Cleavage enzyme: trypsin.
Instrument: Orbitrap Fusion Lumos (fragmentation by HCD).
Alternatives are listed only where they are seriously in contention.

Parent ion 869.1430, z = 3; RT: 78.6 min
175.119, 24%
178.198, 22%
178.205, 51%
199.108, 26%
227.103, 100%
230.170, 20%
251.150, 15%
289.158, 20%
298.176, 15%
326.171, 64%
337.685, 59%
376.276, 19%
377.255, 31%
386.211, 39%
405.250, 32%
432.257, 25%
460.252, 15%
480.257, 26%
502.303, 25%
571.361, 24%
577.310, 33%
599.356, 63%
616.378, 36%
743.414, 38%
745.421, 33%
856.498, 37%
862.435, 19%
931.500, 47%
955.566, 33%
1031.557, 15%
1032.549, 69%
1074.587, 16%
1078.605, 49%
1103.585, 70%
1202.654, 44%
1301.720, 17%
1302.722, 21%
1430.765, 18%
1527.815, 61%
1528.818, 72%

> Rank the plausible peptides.
IHTQPPPPPIPEVVATWEAISLGR
How sure: 0.99

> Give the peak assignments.
175.119: y1, 432.257: y4, 616.378: y6, 745.421: y7, 931.500: y8, 1032.549: y9, 1103.585: y10, 1202.654: y11, 1301.720: y12, 1430.765: y13, 1527.815: y14, 251.150: b2, 480.257: b4, 577.310: b5, 289.158: b5++, 337.685: b6++, 386.211: b7++, 1078.605: b10, 599.356: y6-NH3, 743.414: b14-NH3++, 199.108: internal PE-CO, 227.103: internal PE, 326.171: internal PEV, 405.250: internal PPPI, 502.303: internal PPPPI, 1302.722: y12 isotope, 1528.818: y14 isotope